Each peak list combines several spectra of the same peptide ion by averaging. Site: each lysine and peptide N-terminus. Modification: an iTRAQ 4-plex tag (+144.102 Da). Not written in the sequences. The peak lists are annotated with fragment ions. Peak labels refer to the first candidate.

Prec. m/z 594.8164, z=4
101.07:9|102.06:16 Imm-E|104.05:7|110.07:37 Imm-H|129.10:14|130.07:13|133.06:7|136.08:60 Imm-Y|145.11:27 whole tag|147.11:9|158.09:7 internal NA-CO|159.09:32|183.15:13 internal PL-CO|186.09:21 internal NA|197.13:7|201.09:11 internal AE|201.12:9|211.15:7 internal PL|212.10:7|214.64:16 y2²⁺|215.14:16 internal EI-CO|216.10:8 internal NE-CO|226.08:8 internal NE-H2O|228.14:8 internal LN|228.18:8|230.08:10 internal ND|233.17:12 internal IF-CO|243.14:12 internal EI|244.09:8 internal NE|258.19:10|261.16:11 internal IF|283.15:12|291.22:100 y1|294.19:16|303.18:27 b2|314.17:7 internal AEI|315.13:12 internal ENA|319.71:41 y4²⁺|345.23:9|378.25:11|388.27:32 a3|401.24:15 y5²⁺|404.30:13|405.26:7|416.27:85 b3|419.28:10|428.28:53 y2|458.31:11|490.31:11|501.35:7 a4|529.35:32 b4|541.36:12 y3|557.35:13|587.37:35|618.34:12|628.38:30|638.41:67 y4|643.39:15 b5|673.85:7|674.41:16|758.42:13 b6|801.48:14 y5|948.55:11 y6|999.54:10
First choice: SALLNDNENAEIFYPLHK
Posterior probability: 99%
Modified residues: only the fixed ones
Matched intensity: 71%
Residues the ladder does not order: S1-A2, N7-I12

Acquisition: In terms of species, the sample is from Plasmodium falciparum. Fragmentation method: HCD.